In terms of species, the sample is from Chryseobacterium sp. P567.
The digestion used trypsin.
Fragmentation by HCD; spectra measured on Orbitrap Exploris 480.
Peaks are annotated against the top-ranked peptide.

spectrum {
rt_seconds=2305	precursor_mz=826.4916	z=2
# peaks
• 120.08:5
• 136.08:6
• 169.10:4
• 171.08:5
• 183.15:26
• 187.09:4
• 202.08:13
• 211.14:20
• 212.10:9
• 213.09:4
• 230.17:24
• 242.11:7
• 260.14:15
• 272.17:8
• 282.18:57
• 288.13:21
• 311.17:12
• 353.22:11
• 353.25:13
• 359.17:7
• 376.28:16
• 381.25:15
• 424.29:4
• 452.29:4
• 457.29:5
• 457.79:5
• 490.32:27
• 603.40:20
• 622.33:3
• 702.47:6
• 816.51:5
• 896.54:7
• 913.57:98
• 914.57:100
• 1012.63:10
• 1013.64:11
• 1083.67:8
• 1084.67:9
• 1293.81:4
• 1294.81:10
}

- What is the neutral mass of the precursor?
  M = (m/z − 1.00728) × 2 = 1650.969 Da.

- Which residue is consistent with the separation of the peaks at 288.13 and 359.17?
  The gap comes to 71.04. The residue that fits is alanine (A), residue mass 71.04.

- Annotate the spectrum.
  tag ion: 230.17
a2: 260.14
internal-API: 282.18
b2: 288.13
internal-VPN: 311.17
internal-APIA: 353.22
b3: 359.17
y1: 376.28
internal-PIAV: 381.25
y6 2+: 457.29
y6 2+ M+1: 457.79
y2: 490.32
y3: 603.40
b6-H2O: 622.33
y4: 702.47
y5: 816.51
y6-NH3: 896.54
y6: 913.57
y6 M+1: 914.57
y7: 1012.63
y7 M+1: 1013.64
y8: 1083.67
y8 M+1: 1084.67
y10: 1293.81

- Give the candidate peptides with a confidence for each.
  - TWAPIAVPNVINK[+229.1629]	99%